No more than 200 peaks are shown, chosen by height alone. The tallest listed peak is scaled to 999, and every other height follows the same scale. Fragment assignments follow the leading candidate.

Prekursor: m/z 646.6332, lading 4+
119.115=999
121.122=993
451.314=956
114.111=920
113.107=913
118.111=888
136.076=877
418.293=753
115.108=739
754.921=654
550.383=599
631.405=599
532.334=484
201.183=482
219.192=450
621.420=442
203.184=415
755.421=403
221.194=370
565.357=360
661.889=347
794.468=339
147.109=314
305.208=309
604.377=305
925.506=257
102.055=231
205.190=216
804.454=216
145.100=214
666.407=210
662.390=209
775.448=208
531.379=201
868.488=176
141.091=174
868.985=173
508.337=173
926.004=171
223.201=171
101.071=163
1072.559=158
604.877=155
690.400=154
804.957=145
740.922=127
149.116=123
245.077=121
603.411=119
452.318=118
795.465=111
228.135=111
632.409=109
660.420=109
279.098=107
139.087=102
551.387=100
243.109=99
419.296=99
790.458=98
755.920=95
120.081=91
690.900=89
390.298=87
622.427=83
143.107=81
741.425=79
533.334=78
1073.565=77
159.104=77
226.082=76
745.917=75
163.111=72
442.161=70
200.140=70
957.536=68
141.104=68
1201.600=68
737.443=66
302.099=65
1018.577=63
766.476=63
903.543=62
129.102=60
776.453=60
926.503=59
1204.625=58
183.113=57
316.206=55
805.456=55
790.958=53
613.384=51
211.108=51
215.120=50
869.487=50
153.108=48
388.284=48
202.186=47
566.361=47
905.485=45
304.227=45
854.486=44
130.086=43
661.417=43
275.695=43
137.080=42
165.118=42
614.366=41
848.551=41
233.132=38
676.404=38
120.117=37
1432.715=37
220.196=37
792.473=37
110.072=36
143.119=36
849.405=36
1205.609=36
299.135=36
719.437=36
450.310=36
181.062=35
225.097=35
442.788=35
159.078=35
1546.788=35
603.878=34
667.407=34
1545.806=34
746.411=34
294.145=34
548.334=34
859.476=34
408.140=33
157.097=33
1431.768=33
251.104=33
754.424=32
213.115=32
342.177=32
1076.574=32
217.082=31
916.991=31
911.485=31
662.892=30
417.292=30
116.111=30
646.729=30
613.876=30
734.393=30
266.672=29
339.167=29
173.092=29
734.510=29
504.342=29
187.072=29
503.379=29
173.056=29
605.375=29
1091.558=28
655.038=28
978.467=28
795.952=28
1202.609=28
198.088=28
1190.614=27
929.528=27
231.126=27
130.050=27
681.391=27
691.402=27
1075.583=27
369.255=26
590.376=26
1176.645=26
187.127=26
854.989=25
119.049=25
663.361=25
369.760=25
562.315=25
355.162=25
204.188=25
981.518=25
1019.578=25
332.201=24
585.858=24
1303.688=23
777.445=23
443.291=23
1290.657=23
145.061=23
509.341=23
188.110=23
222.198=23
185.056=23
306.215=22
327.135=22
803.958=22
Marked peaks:
101.071 Q immonium
102.055 E immonium
113.107 tag reporter
114.111 tag reporter
115.108 tag reporter
116.111 tag reporter
118.111 tag reporter
119.115 tag reporter
120.117 tag reporter
121.122 tag reporter
275.695 y2++
302.099 int(N[Deamidated]GE)
305.208 cleaved tag
306.215 cleaved tag iso1
342.177 int(VQN)
390.298 a1+
418.293 b1+
419.296 b1+ iso1
451.314 y1+
452.318 y1+ iso1
503.379 a2+
531.379 b2+
550.383 y2+
551.387 y2+ iso1
603.411 y3-H2O+
604.377 b5++
604.877 b5++ iso1
605.375 b5++ iso2
621.420 y3+
622.427 y3+ iso1
660.420 b3+
661.889 b6++
662.390 b6++ iso1
662.892 b6++ iso2
663.361 int(DK[iTRAQ8plex]N[Deamidated])
681.391 b7-H2O++
690.400 b7++
690.900 b7++ iso1
691.402 b7++ iso2
734.393 int(K[iTRAQ8plex]N[Deamidated]GE)
734.510 y4+
745.917 b8-H2O++
754.921 b8++
755.421 b8++ iso1
755.920 b8++ iso2
775.448 b4+
776.453 b4+ iso1
790.458 int(LEDK[iTRAQ8plex])
804.454 b9++
804.957 b9++ iso1
805.456 b9++ iso2
848.551 y5+
859.476 b10-H2O++
868.488 b10++
868.985 b10++ iso1
869.487 b10++ iso2
916.991 b11-NH3++
925.506 b11++
926.004 b11++ iso1
926.503 b11++ iso2
Peptide matches:
  [iTRAQ8plex]-LLEDK[iTRAQ8plex]N[Deamidated]GEVQNLAVK[iTRAQ8plex] [very high]
Modified residues: an iTRAQ 8-plex tag on the N-terminus, an iTRAQ 8-plex tag on K5, deamidation on N6 and an iTRAQ 8-plex tag on K15 | Matched intensity: 56% | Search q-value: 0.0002 | Order not shown by the fragments: none

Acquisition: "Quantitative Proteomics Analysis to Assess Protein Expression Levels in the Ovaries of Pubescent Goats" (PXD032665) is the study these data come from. organism=Capra hircus. The sample: strain: Anhui white goat; material: ovary; itraq mix: prepubertal and pubertal ovaries. Digestion enzyme: trypsin. Acquisition was done on Q Exactive HF.